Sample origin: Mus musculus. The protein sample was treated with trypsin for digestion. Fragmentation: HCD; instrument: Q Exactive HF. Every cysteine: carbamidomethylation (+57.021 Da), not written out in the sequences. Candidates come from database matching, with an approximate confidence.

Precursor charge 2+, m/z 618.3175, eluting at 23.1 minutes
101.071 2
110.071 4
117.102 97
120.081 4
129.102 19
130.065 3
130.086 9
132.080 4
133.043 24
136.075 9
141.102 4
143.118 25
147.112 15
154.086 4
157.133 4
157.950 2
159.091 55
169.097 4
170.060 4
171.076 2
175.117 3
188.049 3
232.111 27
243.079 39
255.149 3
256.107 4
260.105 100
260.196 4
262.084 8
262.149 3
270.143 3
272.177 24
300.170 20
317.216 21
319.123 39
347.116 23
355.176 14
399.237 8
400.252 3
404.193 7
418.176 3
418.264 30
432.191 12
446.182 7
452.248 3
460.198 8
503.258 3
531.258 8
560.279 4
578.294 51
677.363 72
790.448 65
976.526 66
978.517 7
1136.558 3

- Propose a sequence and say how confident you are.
  VCWIVCTGLK
How sure: high, 99%
Also possible: none in contention

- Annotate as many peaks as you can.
  y1-H2O 129.102, y1-NH3 130.086, C(cam) immonium 133.043, y1 147.112, W immonium 159.091, a2 232.111, b2 260.105, y2 260.196, internal-CT 262.084, internal-WI-CO 272.177, internal-WI 300.170, y3 317.216, internal-CW-CO 319.123, internal-CW 347.116, internal-WIV 399.237, y4-H2O 400.252, internal-VCTG 418.176, y4 418.264, internal-CTGL 432.191, b3 446.182, internal-CWI 460.198, y5-H2O 560.279, y5 578.294, y6 677.363, y7 790.448, y8 976.526, y9 1136.558

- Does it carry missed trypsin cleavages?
  No missed sites.

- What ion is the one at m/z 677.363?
  m/z 677.363 represents y6, namely the last 6 residues (VCTGLK), charge 1+.

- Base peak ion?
  Ion: b2. m/z: 260.105. Corresponds to the first 2 residues (VC), charge 1+.

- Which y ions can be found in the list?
  y1, y2, y3, y4, y5, y6, y7, y8 and y9.